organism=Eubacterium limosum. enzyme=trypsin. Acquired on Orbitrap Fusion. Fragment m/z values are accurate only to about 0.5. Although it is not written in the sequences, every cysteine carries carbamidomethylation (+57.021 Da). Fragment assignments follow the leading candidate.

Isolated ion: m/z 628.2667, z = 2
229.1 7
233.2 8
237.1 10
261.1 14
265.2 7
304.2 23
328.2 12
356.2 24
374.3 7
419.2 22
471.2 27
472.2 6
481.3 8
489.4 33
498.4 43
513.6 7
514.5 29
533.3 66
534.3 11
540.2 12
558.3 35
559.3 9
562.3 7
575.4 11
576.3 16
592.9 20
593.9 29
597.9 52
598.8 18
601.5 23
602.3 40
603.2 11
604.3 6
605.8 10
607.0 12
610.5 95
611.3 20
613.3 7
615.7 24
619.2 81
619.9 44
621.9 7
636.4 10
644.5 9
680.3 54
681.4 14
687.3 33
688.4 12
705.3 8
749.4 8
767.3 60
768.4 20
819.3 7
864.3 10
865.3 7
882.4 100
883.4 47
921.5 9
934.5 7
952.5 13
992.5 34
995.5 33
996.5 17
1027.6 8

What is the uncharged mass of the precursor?
1254.519 Da, calculated as (m/z − 1.00728) × 2.

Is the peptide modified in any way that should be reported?
None to report.

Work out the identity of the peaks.
- 304.2: y2
- 419.2: y3
- 533.3: y4
- 680.3: y5
- 767.3: y6
- 882.4: y7
- 995.5: y8
- 498.4: y8 2+
- 261.1: b2
- 374.3: b3
- 576.3: b5
- 952.5: b8
- 749.4: y6-H2O
- 864.3: y7-H2O
- 356.2: b3-H2O
- 471.2: b4-H2O
- 558.3: b5-H2O
- 705.3: b6-H2O
- 819.3: b7-H2O
- 934.5: b8-H2O
- 233.2: a2
- 489.4: b4 or y8-H2O 2+
- 619.2: precursor-H2O 2+
- 534.3: y4 isotope
- 559.3: b5-H2O isotope
- 681.4: y5 isotope
- 768.4: y6 isotope
- 883.4: y7 isotope
- 996.5: y8 isotope

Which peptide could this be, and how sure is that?
EMIDSFNDER - confident

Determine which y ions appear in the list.
y2, y3, y4, y5, y6, y7 and y8.